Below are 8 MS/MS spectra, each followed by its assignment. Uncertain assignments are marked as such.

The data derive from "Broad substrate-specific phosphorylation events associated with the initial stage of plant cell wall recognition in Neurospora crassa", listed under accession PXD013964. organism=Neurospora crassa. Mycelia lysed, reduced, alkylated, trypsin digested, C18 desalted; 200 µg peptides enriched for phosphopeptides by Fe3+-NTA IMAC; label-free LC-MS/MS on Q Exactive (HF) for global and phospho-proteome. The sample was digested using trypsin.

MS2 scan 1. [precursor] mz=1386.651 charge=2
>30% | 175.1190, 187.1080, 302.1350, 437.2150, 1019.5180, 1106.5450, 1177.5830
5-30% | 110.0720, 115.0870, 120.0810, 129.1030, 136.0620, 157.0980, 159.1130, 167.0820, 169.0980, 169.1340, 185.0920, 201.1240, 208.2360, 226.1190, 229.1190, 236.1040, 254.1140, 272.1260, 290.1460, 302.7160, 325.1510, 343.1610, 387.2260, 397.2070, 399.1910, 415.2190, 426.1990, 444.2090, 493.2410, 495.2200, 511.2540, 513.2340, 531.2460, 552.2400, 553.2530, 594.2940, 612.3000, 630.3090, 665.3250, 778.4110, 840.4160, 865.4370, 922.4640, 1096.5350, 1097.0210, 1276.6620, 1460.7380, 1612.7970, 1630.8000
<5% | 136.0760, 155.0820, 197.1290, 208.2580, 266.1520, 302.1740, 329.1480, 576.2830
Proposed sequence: SVDLPSSATSVTS[Phospho]PSVASPGSILDFDR - likely, 80%; alternatively SVDLPSSATSVT[Phospho]SPSVASPGSILDFDR - unlikely, 15%
The site of the modification is ambiguous.
Peak identities under the best match: {"b3": 302.1350, "y9": 1019.5180, "y1": 175.1190, "y3": 437.2150, "y11": 1177.5830, "y10": 1106.5450, "b2": 187.1080, "a2": 159.1130, "y14": 1460.7380, "y4": 552.2400, "int(PSSAT)": 444.2090, "int(PS)": 185.0920, "y5": 665.3250, "int(PSS-H2O)": 254.1140, "y2": 290.1460, "int(VT)": 201.1240, "int(PSSA)": 343.1610, "int(PS-H2O)": 167.0820, "b4": 415.2190, "Imm-F": 120.0810, "y16-H3PO4": 1630.8000, "y7": 865.4370, "y6": 778.4110, "a4": 387.2260, "y12": 1276.6620, "b2-H2O": 169.0980, "b9-H2O": 840.4160, "int(PSS)": 272.1260, "y8": 922.4640, "int(PS-CO)": 157.0980, "b4-H2O": 397.2070, "int(DL)": 229.1190, "int(PG)": 155.0820, "int(SPGS)": 329.1480}

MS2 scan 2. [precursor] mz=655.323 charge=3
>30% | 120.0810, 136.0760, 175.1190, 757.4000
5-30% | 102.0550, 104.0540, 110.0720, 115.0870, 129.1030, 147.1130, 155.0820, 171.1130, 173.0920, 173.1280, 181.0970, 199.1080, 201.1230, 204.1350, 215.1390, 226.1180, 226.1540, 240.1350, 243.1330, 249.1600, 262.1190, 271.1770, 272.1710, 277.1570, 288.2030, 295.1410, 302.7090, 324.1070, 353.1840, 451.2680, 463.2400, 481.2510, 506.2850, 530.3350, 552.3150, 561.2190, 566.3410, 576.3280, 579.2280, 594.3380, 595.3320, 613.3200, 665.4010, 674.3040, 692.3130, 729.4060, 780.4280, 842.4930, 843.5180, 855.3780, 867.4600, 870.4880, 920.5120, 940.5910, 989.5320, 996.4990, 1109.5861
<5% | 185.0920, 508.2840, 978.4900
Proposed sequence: S[Phospho]RPASIYLESDLTYLR - probable, 95%
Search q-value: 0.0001
Peak identities: {"Imm-Y": 136.0760, "b7-H3PO4": 757.4000, "y1": 175.1190, "y5": 665.4010, "y7": 867.4600, "y4": 552.3150, "b6-H3PO4": 594.3380, "b7": 855.3780, "y8": 996.4990, "b6": 692.3130, "Imm-E": 102.0550, "int(IY-CO)": 249.1600, "y3": 451.2680, "y6": 780.4280, "b6-H2O": 674.3040, "int(LE)": 243.1330, "b5-H3PO4": 481.2510, "b5": 579.2280, "int(LT)": 215.1390, "int(SI-CO)": 173.1280, "b8-H3PO4": 870.4880, "y2": 288.2030, "b5-H2O": 561.2190, "y2-NH3": 271.1770, "int(SI)": 201.1230, "y9": 1109.5861, "b2": 324.1070, "int(IY)": 277.1570, "y8-H2O": 978.4900}

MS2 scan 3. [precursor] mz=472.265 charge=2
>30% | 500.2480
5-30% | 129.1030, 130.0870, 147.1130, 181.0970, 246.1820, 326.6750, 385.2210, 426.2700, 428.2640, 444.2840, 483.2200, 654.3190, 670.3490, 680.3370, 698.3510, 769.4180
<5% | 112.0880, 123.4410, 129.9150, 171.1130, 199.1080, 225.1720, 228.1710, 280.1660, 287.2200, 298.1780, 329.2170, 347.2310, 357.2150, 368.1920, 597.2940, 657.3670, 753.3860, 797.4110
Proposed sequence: RIDDPTVK - confident, 99%
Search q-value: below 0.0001
Peak identities: {"b4": 500.2480, "y1-NH3": 130.0870, "y1": 147.1130, "y1-H2O": 129.1030, "y4": 444.2840, "b3": 385.2210, "y2": 246.1820, "b6": 698.3510, "b4-NH3": 483.2200, "b6-H2O": 680.3370, "y7-H2O": 769.4180, "int(PT-H2O)": 181.0970, "y4-H2O": 426.2700, "int(PT)": 199.1080, "b5": 597.2940, "int(PTV-H2O)": 280.1660, "Imm-R-NH3": 112.0880, "y2-H2O": 228.1710, "b7": 797.4110, "y3": 347.2310, "b3-NH3": 368.1920, "int(PT-CO)": 171.1130, "int(PTV)": 298.1780, "y3-H2O": 329.2170}

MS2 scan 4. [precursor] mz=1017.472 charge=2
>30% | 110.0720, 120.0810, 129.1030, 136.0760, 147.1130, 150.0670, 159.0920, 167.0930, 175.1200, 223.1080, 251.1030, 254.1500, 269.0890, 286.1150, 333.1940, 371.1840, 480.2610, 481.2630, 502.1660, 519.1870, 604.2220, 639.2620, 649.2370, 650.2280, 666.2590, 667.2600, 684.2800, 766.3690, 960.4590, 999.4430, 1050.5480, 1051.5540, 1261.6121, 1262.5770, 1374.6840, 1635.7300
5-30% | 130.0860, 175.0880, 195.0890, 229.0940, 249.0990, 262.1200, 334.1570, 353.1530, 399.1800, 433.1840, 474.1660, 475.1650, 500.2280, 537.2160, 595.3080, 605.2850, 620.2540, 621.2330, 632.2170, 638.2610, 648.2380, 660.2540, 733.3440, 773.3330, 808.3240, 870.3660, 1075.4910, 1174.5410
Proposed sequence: GFGHTC[Carbamidomethyl]ISVDNLQAAC[Carbamidomethyl]QR - confident, 99%
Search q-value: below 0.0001
Peak identities: {"y1": 175.1200, "Imm-H": 110.0720, "y11": 1261.6121, "a4": 371.1840, "y8": 960.4590, "Imm-F": 120.0810, "y12": 1374.6840, "y14": 1635.7300, "b3": 262.1200, "b4": 399.1800, "y5": 605.2850, "y6": 733.3440, "b6": 660.2540, "y10": 1174.5410, "y9": 1075.4910, "b7": 773.3330, "b5": 500.2280}

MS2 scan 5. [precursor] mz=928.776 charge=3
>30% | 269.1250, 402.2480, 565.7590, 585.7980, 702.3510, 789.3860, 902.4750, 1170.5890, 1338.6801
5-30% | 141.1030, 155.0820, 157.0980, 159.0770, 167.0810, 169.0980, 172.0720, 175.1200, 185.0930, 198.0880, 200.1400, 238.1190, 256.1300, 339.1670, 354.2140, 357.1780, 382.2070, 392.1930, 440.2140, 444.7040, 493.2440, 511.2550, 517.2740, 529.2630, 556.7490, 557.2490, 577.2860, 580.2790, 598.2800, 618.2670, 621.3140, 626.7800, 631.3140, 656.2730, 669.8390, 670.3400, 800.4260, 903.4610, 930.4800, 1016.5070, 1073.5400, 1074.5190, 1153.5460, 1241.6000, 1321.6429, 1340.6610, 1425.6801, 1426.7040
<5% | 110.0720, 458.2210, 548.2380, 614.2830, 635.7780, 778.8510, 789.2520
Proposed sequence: PSATTASTNGANGASASPAPGNLSANDNIR - confident, 98%
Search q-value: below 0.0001
Peak identities: {"y11": 1170.5890, "y7": 789.3860, "y11 2+": 585.7980, "y13": 1338.6801, "int(PGN)": 269.1250, "y3": 402.2480, "y8": 902.4750, "y6": 702.3510, "b3-H2O": 238.1190, "b2": 185.0930, "b3": 256.1300, "y1": 175.1200, "b6": 529.2630, "y10": 1073.5400, "b6-H2O": 511.2550, "y5": 631.3140, "b4-H2O": 339.1670, "int(PG)": 155.0820, "int(PA-CO)": 141.1030, "b4": 357.1780, "y11-NH3 2+": 577.2860, "int(PGNL)": 382.2070, "y9": 1016.5070, "int(SA)": 159.0770, "a2": 157.0980, "int(PA)": 169.0980, "b5-H2O": 440.2140, "y12": 1241.6000, "y14": 1425.6801, "y12 2+": 621.3140, "b7-H2O": 598.2800, "y11-NH3": 1153.5460, "b2-H2O": 167.0810, "y4": 517.2740, "y13 2+ isotope": 670.3400, "y13 2+": 669.8390, "int(NG)": 172.0720, "y13-NH3": 1321.6429, "y5-NH3": 614.2830, "b5": 458.2210}

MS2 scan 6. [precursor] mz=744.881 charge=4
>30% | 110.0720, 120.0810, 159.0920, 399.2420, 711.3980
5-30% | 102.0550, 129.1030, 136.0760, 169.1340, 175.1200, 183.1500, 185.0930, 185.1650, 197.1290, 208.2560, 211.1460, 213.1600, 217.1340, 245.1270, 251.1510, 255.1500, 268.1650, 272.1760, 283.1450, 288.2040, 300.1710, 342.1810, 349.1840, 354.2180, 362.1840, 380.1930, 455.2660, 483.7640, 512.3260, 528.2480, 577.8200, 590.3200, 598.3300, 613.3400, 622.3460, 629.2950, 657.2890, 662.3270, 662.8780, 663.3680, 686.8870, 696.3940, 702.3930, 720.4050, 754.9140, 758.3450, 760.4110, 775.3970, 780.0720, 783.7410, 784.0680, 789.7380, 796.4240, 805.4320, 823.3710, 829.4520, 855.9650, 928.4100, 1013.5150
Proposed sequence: VLWLPPFGEETTSPVAAT[Phospho]PIRPSTSSR - likely, 75%; alternatively VLWLPPFGEETTSPVAATPIRPS[Phospho]TSSR - unlikely, 15%; alternatively VLWLPPFGEETTSPVAATPIRPST[Phospho]SSR - unlikely, 5%
The site of the modification is ambiguous.
Peak identities under the best match: {"Imm-W": 159.0920, "b3": 399.2420, "y14-H3PO4 2+": 711.3980, "Imm-F": 120.0810, "a2": 185.1650, "b2": 213.1600, "y12-H3PO4 2+": 613.3400, "int(PV-CO)": 169.1340, "y1": 175.1200, "int(LW-CO)": 272.1760, "int(LW)": 300.1710, "y15-H3PO4 2+": 754.9140, "int(PV)": 197.1290, "int(PPFGEE)": 657.2890, "int(PPFGE)": 528.2480, "b4": 512.3260, "y13-H3PO4 2+": 662.8780, "y2-NH3": 245.1270, "y3": 349.1840, "Imm-E": 102.0550, "y11-H3PO4 2+": 577.8200, "y16-H3PO4 2+": 805.4320, "int(PVA)": 268.1650, "int(PPF)": 342.1810, "y17-H3PO4 2+": 855.9650, "int(LP-CO)": 183.1500, "y12 2+": 662.3270, "int(LPPF)": 455.2660, "int(SP)": 185.0930, "int(LP)": 211.1460, "y20-H3PO4 2+": 1013.5150}

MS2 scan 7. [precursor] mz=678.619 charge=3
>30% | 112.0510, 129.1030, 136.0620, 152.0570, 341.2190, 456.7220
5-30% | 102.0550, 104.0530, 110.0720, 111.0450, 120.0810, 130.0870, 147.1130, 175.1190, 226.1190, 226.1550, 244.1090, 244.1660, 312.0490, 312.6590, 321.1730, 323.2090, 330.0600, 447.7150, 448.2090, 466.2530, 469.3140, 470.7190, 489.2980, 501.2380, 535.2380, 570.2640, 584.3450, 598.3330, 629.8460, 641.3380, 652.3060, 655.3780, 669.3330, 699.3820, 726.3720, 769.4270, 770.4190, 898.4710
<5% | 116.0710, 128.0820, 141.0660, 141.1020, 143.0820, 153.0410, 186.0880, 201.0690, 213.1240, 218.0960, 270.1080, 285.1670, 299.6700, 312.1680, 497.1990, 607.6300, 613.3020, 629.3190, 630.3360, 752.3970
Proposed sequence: QRTDS[Phospho]VMS[Phospho]AENADKPPK - probable, 90%; alternatively QRT[Phospho]DSVMS[Phospho]AENADKPPK - unlikely, 5%
The site of the modification is ambiguous.
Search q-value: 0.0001
Peak identities under the best match: {"y3": 341.2190, "y1-H2O": 129.1030, "y2": 244.1660, "b6-H3PO4": 669.3330, "y4": 469.3140, "b5-H3PO4": 570.2640, "Imm-M": 104.0530, "y1": 147.1130, "y2-H2O": 226.1550, "y3-H2O": 323.2090, "y7": 769.4270, "y6": 655.3780, "y5": 584.3450, "y1-NH3": 130.0870, "Imm-E": 102.0550, "y8": 898.4710, "b4": 501.2380, "y7-NH3": 752.3970, "b2": 285.1670}

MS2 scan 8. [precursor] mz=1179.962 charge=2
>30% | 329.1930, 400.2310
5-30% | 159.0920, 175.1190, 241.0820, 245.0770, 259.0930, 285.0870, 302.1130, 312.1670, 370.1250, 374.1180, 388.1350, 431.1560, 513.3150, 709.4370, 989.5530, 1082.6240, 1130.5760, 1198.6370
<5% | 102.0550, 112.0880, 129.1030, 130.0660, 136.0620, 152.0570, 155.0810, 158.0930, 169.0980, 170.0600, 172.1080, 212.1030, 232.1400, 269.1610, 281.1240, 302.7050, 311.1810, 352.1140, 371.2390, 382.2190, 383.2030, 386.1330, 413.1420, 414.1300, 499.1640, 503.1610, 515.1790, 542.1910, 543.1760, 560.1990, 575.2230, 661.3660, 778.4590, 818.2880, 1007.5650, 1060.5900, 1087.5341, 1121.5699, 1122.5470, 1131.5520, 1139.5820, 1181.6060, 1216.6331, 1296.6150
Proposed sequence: WDEEEEES[Phospho]SAPNS[Phospho]PVLAPGR - possible, 55%; alternatively WDEEEEESS[Phospho]APNS[Phospho]PVLAPGR - possible, 40%
The site of the modification is ambiguous.
Peak identities under the best match: {"y3": 329.1930, "y4": 400.2310, "y7": 709.4370, "y5": 513.3150, "y1": 175.1190, "y10-H3PO4": 989.5530, "int(EE)": 259.0930, "Imm-W": 159.0920, "int(EE-H2O)": 241.0820, "y3-NH3": 312.1670, "b2": 302.1130, "int(EEE)": 388.1350, "b3": 431.1560, "int(EEE-H2O)": 370.1250, "int(DE)": 245.0770, "int(DEE)": 374.1180, "y10": 1087.5341, "y2": 232.1400, "Imm-E": 102.0550, "y8-H3PO4": 778.4590, "int(DEEE)": 503.1610, "b4": 560.1990, "Imm-R-NH3": 112.0880, "y4-NH3": 383.2030, "y4-H2O": 382.2190, "int(PG)": 155.0810, "y1-NH3": 158.0930, "int(PNS[Phospho]PV)": 575.2230, "int(PN)": 212.1030, "y3-H2O": 311.1810, "b4-H2O": 542.1910, "y11-H3PO4": 1060.5900, "b3-H2O": 413.1420, "b6": 818.2880, "int(AP)": 169.0980}